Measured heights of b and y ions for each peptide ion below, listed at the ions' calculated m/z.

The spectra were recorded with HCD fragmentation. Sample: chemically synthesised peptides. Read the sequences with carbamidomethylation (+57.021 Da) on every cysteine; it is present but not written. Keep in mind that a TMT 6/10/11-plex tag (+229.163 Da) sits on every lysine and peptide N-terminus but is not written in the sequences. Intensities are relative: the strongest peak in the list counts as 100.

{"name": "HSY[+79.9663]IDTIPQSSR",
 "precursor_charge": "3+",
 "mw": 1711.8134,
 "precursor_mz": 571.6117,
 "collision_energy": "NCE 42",
 "peaks": [[175.119,43,"y1"],[227.634,4,"b2++"],[287.651,10,"y5++"],[349.149,41,"b3++"],[349.183,7,"y3"],[367.229,14,"b1"],[454.261,21,"b2"],[463.205,20,"b5++"],[477.242,19,"y4"],[574.294,100,"y5"],[697.291,14,"b3"],[788.426,5,"y7"],[810.375,8,"b4"],[925.402,13,"b5"],[1026.449,4,"b6"]]}

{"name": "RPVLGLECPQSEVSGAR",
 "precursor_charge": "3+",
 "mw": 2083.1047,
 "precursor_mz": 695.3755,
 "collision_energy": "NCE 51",
 "peaks": [[175.119,100,"y1"],[193.639,7,"b1++"],[242.166,5,"b2++"],[246.156,9,"y2"],[291.700,13,"b3++"],[303.178,20,"y3"],[348.242,12,"b4++"],[376.753,68,"b5++"],[386.271,71,"b1"],[390.210,39,"y4"],[433.295,23,"b6++"],[483.324,11,"b2"],[489.278,47,"y5"],[497.816,32,"b7++"],[577.831,9,"b8++"],[582.393,15,"b3"],[618.321,14,"y6"],[690.387,1,"b10++"],[695.477,11,"b4"],[705.353,38,"y7"],[752.498,50,"b5"],[833.411,13,"y8"],[865.582,11,"b6"],[930.464,18,"y9"],[994.625,14,"b7"],[1090.495,3,"y10"],[1154.655,1,"b8"]]}

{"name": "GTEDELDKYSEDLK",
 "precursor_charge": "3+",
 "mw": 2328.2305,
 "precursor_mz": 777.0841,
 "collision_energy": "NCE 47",
 "peaks": [[287.192,37,"b1"],[376.276,69,"y1"],[388.239,20,"b2"],[489.360,66,"y2"],[517.282,30,"b3"],[604.387,13,"y3"],[632.309,100,"b4"],[673.864,3,"b8++"],[761.352,37,"b5"],[820.461,9,"y5"],[874.436,8,"b6"],[983.525,6,"y6"],[989.462,32,"b7"]]}

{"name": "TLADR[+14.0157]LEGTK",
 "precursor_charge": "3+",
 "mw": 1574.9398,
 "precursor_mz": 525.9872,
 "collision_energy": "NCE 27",
 "peaks": [[331.218,14,"b1"],[376.276,14,"y1"],[388.739,3,"y5++"],[400.745,15,"b5++"],[444.302,5,"b2"],[457.287,4,"b6++"],[473.798,100,"y6++"],[477.323,6,"y2"],[515.339,7,"b3"],[521.808,50,"b7++"],[534.345,58,"y3"],[550.319,4,"b8++"],[566.830,10,"y8++"],[600.843,3,"b9++"],[623.372,13,"y9++"],[630.366,50,"b4"],[663.387,18,"y4"],[776.472,10,"y5"]]}

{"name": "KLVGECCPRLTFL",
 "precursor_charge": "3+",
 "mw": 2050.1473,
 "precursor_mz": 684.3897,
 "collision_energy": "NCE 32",
 "peaks": [[132.102,5,"y1"],[279.170,21,"y2"],[294.218,31,"b1++"],[350.760,71,"b2++"],[400.294,100,"b3++"],[428.805,22,"b4++"],[493.326,45,"b5++"],[573.341,18,"b6++"],[587.428,7,"b1"],[653.357,54,"b7++"],[700.512,4,"b2"],[701.883,4,"b8++"],[746.456,24,"y6"],[886.999,10,"b11++"],[906.487,11,"y7"],[960.534,8,"b12++"],[1066.517,23,"y8"],[1195.560,5,"y9"],[1252.581,32,"y10"],[1351.650,10,"y11"]]}

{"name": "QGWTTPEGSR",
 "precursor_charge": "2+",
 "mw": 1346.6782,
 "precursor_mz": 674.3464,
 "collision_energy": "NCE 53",
 "peaks": [[175.119,100,"y1"],[262.151,9,"y2"],[319.172,68,"y3"],[358.229,81,"b1"],[374.185,1,"y7++"],[415.250,74,"b2"],[448.215,3,"y4"],[467.225,5,"y8++"],[545.268,19,"y5"],[601.330,24,"b3"],[646.315,3,"y6"],[702.377,12,"b4"],[747.363,2,"y7"],[990.464,2,"y9"]]}

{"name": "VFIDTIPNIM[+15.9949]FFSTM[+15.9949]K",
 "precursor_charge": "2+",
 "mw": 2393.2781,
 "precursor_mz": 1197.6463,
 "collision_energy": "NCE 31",
 "peaks": [[329.239,22,"b1"],[376.276,9,"y1"],[476.307,21,"b2"],[523.311,5,"y2"],[589.391,20,"b3"],[624.359,5,"y3"],[704.418,51,"b4"],[711.391,8,"y4"],[738.875,5,"y10++"],[805.466,52,"b5"],[858.459,5,"y5"],[918.550,100,"b6"],[1005.528,7,"y6"],[1015.603,2,"b7"],[1129.646,6,"b8"],[1152.563,4,"y7"],[1242.729,9,"b9"],[1265.647,2,"y8"],[1379.690,1,"y9"],[1389.765,2,"b10"],[1476.743,35,"y10"],[1536.833,1,"b11"],[1589.827,2,"y11"],[1683.902,1,"b12"],[1690.875,4,"y12"],[1805.901,2,"y13"]]}

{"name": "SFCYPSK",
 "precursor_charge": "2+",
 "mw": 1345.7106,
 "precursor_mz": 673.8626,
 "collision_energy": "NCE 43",
 "peaks": [[317.202,84,"b1"],[376.276,51,"y1"],[463.308,18,"y2"],[464.271,37,"b2"],[560.361,100,"y3"],[624.301,63,"b3"],[723.424,16,"y4"],[787.365,16,"b4"],[883.455,5,"y5"],[971.449,1,"b6"],[1030.523,4,"y6"]]}

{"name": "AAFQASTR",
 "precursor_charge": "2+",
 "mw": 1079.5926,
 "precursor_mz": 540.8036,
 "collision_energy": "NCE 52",
 "peaks": [[175.119,93,"y1"],[276.167,11,"y2"],[301.207,53,"b1"],[363.199,13,"y3"],[372.244,100,"b2"],[434.236,8,"y4"],[519.313,74,"b3"],[562.294,5,"y5"],[647.371,34,"b4"],[718.409,5,"b5"],[780.400,6,"y7"]]}